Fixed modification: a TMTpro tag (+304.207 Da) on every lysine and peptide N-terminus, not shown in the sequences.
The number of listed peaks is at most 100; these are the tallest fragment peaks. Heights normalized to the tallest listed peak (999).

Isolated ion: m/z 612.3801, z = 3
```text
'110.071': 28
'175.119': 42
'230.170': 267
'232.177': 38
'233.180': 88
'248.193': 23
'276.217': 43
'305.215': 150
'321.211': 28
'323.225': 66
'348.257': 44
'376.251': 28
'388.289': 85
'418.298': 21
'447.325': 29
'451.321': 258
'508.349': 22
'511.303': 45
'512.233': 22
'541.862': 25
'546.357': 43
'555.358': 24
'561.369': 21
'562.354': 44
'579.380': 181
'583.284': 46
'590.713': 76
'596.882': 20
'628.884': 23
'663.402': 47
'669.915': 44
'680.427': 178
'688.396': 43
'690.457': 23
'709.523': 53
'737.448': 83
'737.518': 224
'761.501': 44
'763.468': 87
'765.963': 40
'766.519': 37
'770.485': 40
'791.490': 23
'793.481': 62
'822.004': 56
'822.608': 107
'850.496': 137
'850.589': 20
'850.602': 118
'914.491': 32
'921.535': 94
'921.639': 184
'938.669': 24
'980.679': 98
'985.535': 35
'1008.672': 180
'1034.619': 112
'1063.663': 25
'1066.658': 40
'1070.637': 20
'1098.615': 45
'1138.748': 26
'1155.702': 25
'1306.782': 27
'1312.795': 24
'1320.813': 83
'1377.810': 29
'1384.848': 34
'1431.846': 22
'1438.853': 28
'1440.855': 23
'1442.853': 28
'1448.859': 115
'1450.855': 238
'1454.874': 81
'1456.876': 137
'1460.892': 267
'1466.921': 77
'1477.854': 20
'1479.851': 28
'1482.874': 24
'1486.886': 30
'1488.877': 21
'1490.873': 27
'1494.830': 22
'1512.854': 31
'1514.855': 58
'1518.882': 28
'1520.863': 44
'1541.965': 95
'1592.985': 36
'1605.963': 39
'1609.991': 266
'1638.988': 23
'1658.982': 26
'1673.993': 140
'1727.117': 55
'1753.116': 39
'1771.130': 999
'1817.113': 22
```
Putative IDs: {"KLASM(+15.99)TQK": "99%"}
Modifications: oxidation on M5; Molecular formula: C62[13C]21H146N14[15N]6O22S; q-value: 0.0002
What each peak is: {"305.22": "cleaved tag", "451.32": "y1", "561.37": "y2-H2O", "562.35": "y2-NH3", "579.38": "y2", "628.88": "b6^2+", "663.40": "y3-NH3", "680.43": "y3", "709.52": "a1", "737.52": "b1", "763.47": "y4-CH4SO", "822.61": "a2", "850.50": "y5-CH4SO", "850.60": "b2", "914.49": "y5", "921.54": "y6-CH4SO", "921.64": "b3", "980.68": "a4", "985.54": "y6", "1008.67": "b4", "1034.62": "y7-CH4SO", "1098.62": "y7", "1155.70": "b5", "1320.81": "b7-CH4SO"}

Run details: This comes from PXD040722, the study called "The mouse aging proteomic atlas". The sample was sourced from Mus musculus. The sample: strain: C57BL/6J; genotype: wild type; mixed in run: ages 6, 15, 24 and 30 months. Proteins were digested with trypsin. Analysis was carried out on Orbitrap Fusion Lumos.